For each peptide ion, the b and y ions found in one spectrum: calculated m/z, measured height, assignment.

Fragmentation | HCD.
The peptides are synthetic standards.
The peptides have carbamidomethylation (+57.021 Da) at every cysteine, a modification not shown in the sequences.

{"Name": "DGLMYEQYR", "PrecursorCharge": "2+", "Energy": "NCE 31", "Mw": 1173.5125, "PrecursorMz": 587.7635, "msms": [[173.056, 7, "b(2)+"], [175.119, 9, "y(1)+"], [286.140, 45, "b(3)+"], [338.182, 6, "y(2)+"], [379.677, 1, "y(5)++"], [417.180, 3, "b(4)+"], [466.241, 14, "y(3)+"], [595.283, 37, "y(4)+"], [758.347, 100, "y(5)+"], [889.387, 83, "y(6)+"], [1002.471, 2, "y(7)+"]]}

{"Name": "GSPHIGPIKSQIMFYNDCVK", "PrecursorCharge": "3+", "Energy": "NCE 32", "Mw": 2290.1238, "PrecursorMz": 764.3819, "msms": [[136.075, 19, "Y immonium"], [147.113, 34, "y(1)+"], [246.181, 13, "y(2)+"], [379.172, 56, "b(4)+"], [406.212, 29, "y(3)+"], [492.257, 57, "b(5)+"], [521.239, 20, "y(4)+"], [549.278, 24, "b(6)+"], [551.804, 20, "b(11)++"], [608.346, 9, "b(12)++"], [635.282, 32, "y(5)+"], [747.400, 14, "b(14)++"], [759.415, 20, "b(8)+"], [766.865, 24, "y(12)++"], [798.345, 59, "y(6)+"], [887.510, 17, "b(9)+"], [900.445, 38, "y(15)++"], [945.413, 78, "y(7)+"], [956.987, 23, "y(16)++"], [1025.516, 17, "y(17)++"], [1076.454, 100, "y(8)+"], [1189.538, 31, "y(9)+"], [1317.597, 10, "y(10)+"], [1404.629, 35, "y(11)+"]]}

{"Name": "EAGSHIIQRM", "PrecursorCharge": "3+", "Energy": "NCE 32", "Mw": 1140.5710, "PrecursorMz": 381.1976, "msms": [[150.058, 2, "y(1)+"], [306.159, 10, "y(2)+"], [399.226, 40, "y(6)++"], [434.218, 42, "y(3)+"], [442.742, 12, "y(7)++"], [471.253, 35, "y(8)++"], [482.199, 5, "b(5)+"], [506.771, 10, "y(9)++"], [547.302, 100, "y(4)+"], [660.386, 82, "y(5)+"]]}

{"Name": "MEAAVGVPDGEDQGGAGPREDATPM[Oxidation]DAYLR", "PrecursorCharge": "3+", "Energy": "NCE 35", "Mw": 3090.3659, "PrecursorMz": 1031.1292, "msms": [[175.119, 28, "y(1)+"], [261.090, 60, "b(2)+"], [288.203, 4, "y(2)+"], [332.127, 100, "b(3)+"], [403.165, 39, "b(4)+"], [451.266, 4, "y(3)+"], [502.233, 5, "b(5)+"], [522.303, 81, "y(4)+"], [559.254, 23, "b(6)+"], [637.330, 4, "y(5)+"], [658.323, 4, "b(7)+"], [727.341, 1, "y(12)++"], [804.378, 2, "y(14)++"], [868.407, 3, "y(16)++"], [881.419, 4, "y(7)+"], [896.918, 2, "y(17)++"], [960.947, 12, "y(18)++"], [1018.461, 3, "y(19)++"], [1053.503, 7, "y(9)+"], [1111.493, 10, "y(21)++"], [1168.530, 2, "y(10)+"], [1169.006, 2, "y(22)++"], [1217.532, 21, "y(23)++"], [1295.577, 8, "y(25)++"], [1297.573, 3, "y(11)+"], [1345.112, 2, "y(26)++"]]}

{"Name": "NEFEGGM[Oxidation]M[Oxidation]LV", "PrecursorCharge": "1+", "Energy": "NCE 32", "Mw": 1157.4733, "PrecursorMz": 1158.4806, "msms": [[244.093, 100, "b(2)+"], [378.206, 99, "y(3)+"], [525.241, 57, "y(4)+"], [582.263, 14, "y(5)+"], [634.247, 44, "b(6)+"], [639.284, 29, "y(6)+"], [768.327, 30, "y(7)+"], [781.282, 63, "b(7)+"], [915.395, 30, "y(8)+"], [928.318, 47, "b(8)+"], [1041.402, 16, "b(9)+"]]}

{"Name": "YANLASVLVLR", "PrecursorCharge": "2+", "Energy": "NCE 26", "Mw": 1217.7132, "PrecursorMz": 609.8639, "msms": [[175.119, 5, "y(1)+"], [235.108, 26, "b(2)+"], [288.203, 8, "y(2)+"], [349.151, 52, "b(3)+"], [387.271, 11, "y(3)+"], [435.792, 1, "y(8)++"], [462.235, 16, "b(4)+"], [492.814, 4, "y(9)++"], [500.355, 19, "y(4)+"], [528.332, 1, "y(10)++"], [533.272, 10, "b(5)+"], [599.424, 15, "y(5)+"], [620.304, 2, "b(6)+"], [686.456, 74, "y(6)+"], [719.372, 1, "b(7)+"], [757.493, 100, "y(7)+"], [832.456, 1, "b(8)+"], [870.577, 22, "y(8)+"], [931.525, 1, "b(9)+"], [984.620, 31, "y(9)+"], [1044.609, 1, "b(10)+"], [1055.657, 6, "y(10)+"]]}

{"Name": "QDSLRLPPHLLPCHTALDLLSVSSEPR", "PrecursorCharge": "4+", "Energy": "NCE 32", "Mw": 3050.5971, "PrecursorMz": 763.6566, "msms": [[175.119, 15, "y(1)+"], [272.172, 27, "y(2)+"], [401.214, 4, "y(3)+"], [405.727, 6, "b(7)++"], [454.253, 5, "b(8)++"], [488.246, 9, "y(4)+"], [522.783, 18, "b(9)++"], [555.628, 5, "b(14)+++"], [575.278, 36, "y(5)+"], [579.325, 15, "b(10)++"], [589.310, 10, "b(15)+++"], [600.310, 4, "b(5)+"], [612.989, 5, "b(16)+++"], [635.867, 18, "b(11)++"], [674.347, 22, "y(6)+"], [689.026, 52, "b(18)+++"], [713.394, 6, "b(6)+"], [726.721, 12, "b(19)+++"], [761.379, 61, "y(7)+"], [764.409, 100, "b(13)++"], [793.427, 6, "b(21)+++"], [874.463, 18, "y(8)+"], [883.462, 7, "b(15)++"], [907.500, 5, "b(8)+"], [987.547, 6, "y(9)+"], [1033.036, 16, "b(18)++"], [1044.558, 10, "b(9)+"], [1089.578, 7, "b(19)++"], [1102.574, 9, "y(10)+"], [1390.724, 5, "b(25)++"]]}

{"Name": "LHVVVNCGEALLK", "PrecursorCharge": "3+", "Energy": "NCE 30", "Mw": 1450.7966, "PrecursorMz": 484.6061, "msms": [[147.113, 70, "y(1)+"], [187.144, 3, "y(3)++"], [251.150, 48, "b(2)+"], [260.197, 54, "y(2)+"], [331.703, 10, "b(6)++"], [350.219, 75, "b(3)+"], [373.281, 23, "y(3)+"], [395.710, 22, "y(7)++"], [411.718, 8, "b(7)++"], [440.229, 3, "b(8)++"], [444.318, 71, "y(4)+"], [449.287, 100, "b(4)+"], [548.355, 61, "b(5)+"], [573.361, 39, "y(5)+"], [630.382, 96, "y(6)+"], [662.398, 30, "b(6)+"], [790.413, 32, "y(7)+"], [904.456, 10, "y(8)+"]]}

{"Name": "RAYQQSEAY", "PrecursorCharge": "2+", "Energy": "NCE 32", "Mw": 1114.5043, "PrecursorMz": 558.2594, "msms": [[182.081, 71, "y(1)+"], [228.146, 3, "b(2)+"], [253.118, 36, "y(2)+"], [260.137, 6, "b(4)++"], [324.167, 7, "b(5)++"], [367.683, 6, "b(6)++"], [391.209, 9, "b(3)+"], [432.204, 1, "b(7)++"], [467.723, 2, "b(8)++"], [519.267, 24, "b(4)+"], [647.326, 34, "b(5)+"], [734.358, 20, "b(6)+"], [863.401, 100, "b(7)+"], [934.438, 54, "b(8)+"]]}

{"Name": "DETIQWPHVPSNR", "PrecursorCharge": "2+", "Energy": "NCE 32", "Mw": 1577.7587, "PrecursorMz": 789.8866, "msms": [[175.119, 7, "y(1)+"], [245.077, 16, "b(2)+"], [346.124, 25, "b(3)+"], [355.191, 5, "y(6)++"], [376.194, 2, "y(3)+"], [403.717, 6, "y(7)++"], [459.209, 12, "b(4)+"], [473.247, 70, "y(4)+"], [496.757, 4, "y(8)++"], [572.315, 8, "y(5)+"], [587.267, 3, "b(5)+"], [617.328, 3, "y(10)++"], [709.374, 10, "y(6)+"], [773.346, 4, "b(6)+"], [806.427, 100, "y(7)+"], [992.506, 30, "y(8)+"], [1007.458, 4, "b(8)+"], [1106.526, 4, "b(9)+"], [1120.565, 9, "y(9)+"], [1233.649, 2, "y(10)+"], [1334.696, 2, "y(11)+"]]}

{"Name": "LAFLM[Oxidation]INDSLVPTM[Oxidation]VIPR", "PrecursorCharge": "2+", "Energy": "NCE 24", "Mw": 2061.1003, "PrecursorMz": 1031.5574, "msms": [[272.172, 22, "y(2)+"], [332.197, 8, "b(3)+"], [385.256, 7, "y(3)+"], [592.316, 15, "b(5)+"], [705.400, 8, "b(6)+"], [819.443, 4, "b(7)+"], [829.460, 100, "y(7)+"], [865.963, 4, "y(15)++"], [928.528, 21, "y(8)+"], [934.470, 6, "b(8)+"], [1021.502, 6, "b(9)+"], [1041.613, 6, "y(9)+"], [1128.645, 6, "y(10)+"], [1134.586, 7, "b(10)+"], [1233.655, 26, "b(11)+"], [1243.672, 8, "y(11)+"], [1357.714, 23, "y(12)+"], [1470.798, 14, "y(13)+"], [1617.834, 11, "y(14)+"]]}

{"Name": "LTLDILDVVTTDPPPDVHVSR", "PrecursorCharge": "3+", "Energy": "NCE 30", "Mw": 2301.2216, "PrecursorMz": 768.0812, "msms": [[175.119, 6, "y(1)+"], [215.139, 18, "b(2)+"], [262.151, 3, "y(2)+"], [361.219, 3, "y(3)+"], [405.217, 9, "y(7)++"], [443.250, 15, "b(4)+"], [453.743, 30, "y(8)++"], [498.278, 6, "y(4)+"], [502.270, 100, "y(9)++"], [556.334, 11, "b(5)+"], [559.783, 2, "y(10)++"], [597.347, 9, "y(5)+"], [710.365, 4, "y(13)++"], [784.445, 7, "b(7)+"], [809.426, 20, "y(7)+"], [883.513, 9, "b(8)+"], [906.479, 26, "y(8)+"], [982.582, 3, "b(9)+"], [1003.532, 79, "y(9)+"], [1044.552, 4, "y(19)++"], [1118.559, 5, "y(10)+"], [1219.607, 3, "y(11)+"], [1320.654, 3, "y(12)+"]]}

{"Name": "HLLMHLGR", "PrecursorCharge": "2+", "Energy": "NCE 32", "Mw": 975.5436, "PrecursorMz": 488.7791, "msms": [[175.119, 5, "y(1)+"], [232.140, 3, "y(2)+"], [241.645, 1, "y(4)++"], [251.150, 60, "b(2)+"], [307.166, 2, "y(5)++"], [316.671, 1, "b(5)++"], [345.224, 4, "y(3)+"], [363.708, 2, "y(6)++"], [364.234, 7, "b(3)+"], [373.213, 1, "b(6)++"], [420.250, 7, "y(7)++"], [482.283, 14, "y(4)+"], [495.275, 6, "b(4)+"], [613.324, 29, "y(5)+"], [632.334, 2, "b(5)+"], [726.408, 100, "y(6)+"], [745.418, 1, "b(6)+"], [802.439, 1, "b(7)+"], [839.492, 37, "y(7)+"]]}

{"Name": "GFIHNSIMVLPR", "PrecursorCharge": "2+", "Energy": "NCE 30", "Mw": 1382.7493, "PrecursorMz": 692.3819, "msms": [[175.119, 20, "y(1)+"], [205.097, 9, "b(2)+"], [272.172, 22, "y(2)+"], [385.256, 17, "y(3)+"], [455.240, 18, "b(4)+"], [484.324, 13, "y(4)+"], [533.795, 78, "y(9)++"], [569.283, 11, "b(5)+"], [590.337, 11, "y(10)++"], [615.365, 23, "y(5)+"], [656.315, 5, "b(6)+"], [728.449, 18, "y(6)+"], [815.481, 61, "y(7)+"], [900.440, 3, "b(8)+"], [929.524, 100, "y(8)+"], [999.508, 5, "b(9)+"], [1066.583, 39, "y(9)+"]]}